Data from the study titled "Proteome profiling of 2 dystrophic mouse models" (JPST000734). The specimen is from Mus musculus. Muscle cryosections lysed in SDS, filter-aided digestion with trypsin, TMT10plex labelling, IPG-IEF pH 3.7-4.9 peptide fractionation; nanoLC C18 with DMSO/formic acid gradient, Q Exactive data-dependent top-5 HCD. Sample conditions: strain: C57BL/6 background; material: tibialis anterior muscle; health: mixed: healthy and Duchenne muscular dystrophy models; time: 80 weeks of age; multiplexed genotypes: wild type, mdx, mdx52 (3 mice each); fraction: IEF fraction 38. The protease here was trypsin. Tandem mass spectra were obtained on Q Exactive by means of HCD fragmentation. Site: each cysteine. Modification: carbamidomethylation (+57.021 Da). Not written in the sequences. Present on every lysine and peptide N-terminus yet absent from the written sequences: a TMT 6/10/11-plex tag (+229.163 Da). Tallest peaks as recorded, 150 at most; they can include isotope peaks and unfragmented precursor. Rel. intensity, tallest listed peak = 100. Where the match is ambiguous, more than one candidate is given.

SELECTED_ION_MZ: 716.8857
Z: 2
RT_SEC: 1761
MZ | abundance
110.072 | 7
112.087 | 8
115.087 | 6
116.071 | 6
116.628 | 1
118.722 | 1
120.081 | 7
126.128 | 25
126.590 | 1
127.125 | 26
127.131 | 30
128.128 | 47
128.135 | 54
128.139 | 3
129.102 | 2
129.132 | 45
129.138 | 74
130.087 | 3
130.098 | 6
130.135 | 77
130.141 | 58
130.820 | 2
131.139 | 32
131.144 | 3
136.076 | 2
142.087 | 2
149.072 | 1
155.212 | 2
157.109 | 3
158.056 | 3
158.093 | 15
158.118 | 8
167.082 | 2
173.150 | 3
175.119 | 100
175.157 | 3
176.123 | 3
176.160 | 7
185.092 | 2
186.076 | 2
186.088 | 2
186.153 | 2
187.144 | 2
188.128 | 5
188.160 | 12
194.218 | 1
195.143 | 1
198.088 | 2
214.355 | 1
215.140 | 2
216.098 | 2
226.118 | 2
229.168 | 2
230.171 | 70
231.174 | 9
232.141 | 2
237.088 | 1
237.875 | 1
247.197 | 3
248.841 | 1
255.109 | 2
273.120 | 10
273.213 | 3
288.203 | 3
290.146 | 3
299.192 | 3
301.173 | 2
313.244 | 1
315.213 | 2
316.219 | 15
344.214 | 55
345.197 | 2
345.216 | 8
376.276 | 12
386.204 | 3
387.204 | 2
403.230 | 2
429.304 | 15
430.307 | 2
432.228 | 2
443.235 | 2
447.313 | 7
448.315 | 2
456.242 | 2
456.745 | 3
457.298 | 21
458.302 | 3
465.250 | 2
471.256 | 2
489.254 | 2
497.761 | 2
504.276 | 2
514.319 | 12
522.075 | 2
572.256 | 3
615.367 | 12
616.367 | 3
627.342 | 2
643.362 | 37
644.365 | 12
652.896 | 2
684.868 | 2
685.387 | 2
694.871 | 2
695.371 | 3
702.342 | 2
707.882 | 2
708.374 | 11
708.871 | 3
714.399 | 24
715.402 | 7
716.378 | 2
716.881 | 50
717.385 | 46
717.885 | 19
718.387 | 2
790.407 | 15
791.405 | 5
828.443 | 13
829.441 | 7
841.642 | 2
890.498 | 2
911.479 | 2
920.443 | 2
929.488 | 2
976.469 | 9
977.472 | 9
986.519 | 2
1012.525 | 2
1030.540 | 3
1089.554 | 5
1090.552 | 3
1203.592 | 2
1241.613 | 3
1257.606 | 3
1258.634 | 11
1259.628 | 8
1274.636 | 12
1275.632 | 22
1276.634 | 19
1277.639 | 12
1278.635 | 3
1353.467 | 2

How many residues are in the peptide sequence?
A total of 11 residues.

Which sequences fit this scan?
NLGEANTTLDR
ID confidence: 0.99

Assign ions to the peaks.
112.087 immonium R-NH3, 126.128 reporter, 127.125 reporter, 127.131 reporter, 128.128 reporter, 128.135 reporter, 128.139 reporter, 129.132 reporter, 129.138 reporter, 130.135 reporter, 130.141 reporter, 131.139 reporter, 131.144 reporter, 157.109 y(1)-H2O, 158.093 y(1)-NH3, 175.119 y(1), 176.123 y(1) isotope, 186.088 int AN, 187.144 int TL-CO, 198.088 int NT-H2O, 215.140 int TL, 216.098 int NT, 230.171 whole tag, 231.174 whole tag isotope, 273.120 y(2)-NH3, 290.146 y(2), 316.219 a(1), 344.214 b(1), 345.216 b(1) isotope, 386.204 y(3)-NH3, 403.230 y(3), 429.304 a(2), 430.307 a(2) isotope, 457.298 b(2), 458.302 b(2) isotope, 504.276 y(4), 514.319 b(3), 615.367 a(4), 616.367 a(4) isotope, 643.362 b(4), 644.365 b(4) isotope, 702.342 y(6)-NH3, 707.882 parent-H2O++, 708.374 parent-NH3++, 708.871 parent-NH3++ isotope, 714.399 b(5), 715.402 b(5) isotope, 716.881 parent++, 717.385 parent++ isotope, 717.885 parent++ 2nd isotope, 718.387 parent++ 3rd isotope, 790.407 y(7), 791.405 y(7) isotope, 828.443 b(6), 829.441 b(6) isotope, 911.479 b(7)-H2O, 929.488 b(7), 976.469 y(9), 977.472 y(9) isotope, 1012.525 b(8)-H2O, 1030.540 b(8), 1089.554 y(10), 1090.552 y(10) isotope, 1241.613 b(10)-NH3

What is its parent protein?
Protein prune homolog 2 (Prune2, Q52KR3), residues 1430 to 1440.

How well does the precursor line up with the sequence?
Against the calculated m/z of 716.8833, the error is +3.3 ppm.

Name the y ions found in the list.
y1, y2, y3, y4, y7, y9 and y10.

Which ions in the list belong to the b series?
b1, b2, b3, b4, b5, b6, b7 and b8.